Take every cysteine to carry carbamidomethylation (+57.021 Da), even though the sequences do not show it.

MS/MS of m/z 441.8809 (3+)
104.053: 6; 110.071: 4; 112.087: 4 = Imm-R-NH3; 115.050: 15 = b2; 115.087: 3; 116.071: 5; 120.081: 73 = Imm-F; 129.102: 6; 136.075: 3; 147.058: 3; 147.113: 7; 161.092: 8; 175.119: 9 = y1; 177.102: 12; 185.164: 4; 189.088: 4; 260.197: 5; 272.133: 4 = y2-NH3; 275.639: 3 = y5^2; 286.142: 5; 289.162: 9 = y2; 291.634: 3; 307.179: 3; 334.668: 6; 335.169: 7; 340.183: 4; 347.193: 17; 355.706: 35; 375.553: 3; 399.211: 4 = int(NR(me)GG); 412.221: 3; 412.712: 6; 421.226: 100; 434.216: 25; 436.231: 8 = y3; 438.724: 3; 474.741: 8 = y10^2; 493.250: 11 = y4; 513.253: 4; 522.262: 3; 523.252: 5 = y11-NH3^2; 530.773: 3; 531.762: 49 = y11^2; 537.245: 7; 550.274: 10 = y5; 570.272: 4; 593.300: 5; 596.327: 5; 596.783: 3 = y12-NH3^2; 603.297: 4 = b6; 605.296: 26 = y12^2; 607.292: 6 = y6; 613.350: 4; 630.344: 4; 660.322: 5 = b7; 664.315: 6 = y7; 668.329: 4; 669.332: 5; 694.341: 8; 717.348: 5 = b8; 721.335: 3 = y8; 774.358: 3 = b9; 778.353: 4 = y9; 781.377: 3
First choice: GGFNR(me)GGGGGGFNR 99%
Modified residues: methylation on R5 | Elemental formula: C55H82N22O17 | Calculated monoisotopic mass: 1322.6228 Da | Mass error: -1.5 ppm | Explained intensity: 44% | Bond coverage: 12 of 13 | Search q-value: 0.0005 | From protein: H/ACA ribonucleoprotein complex subunit 1 (GAR1, Q9NY12) | Protein positions: 9-22 | Species: Homo sapiens | Residues the ladder does not order: none

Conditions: Derived from Homo sapiens. Digestion: trypsin. Fragmentation: HCD.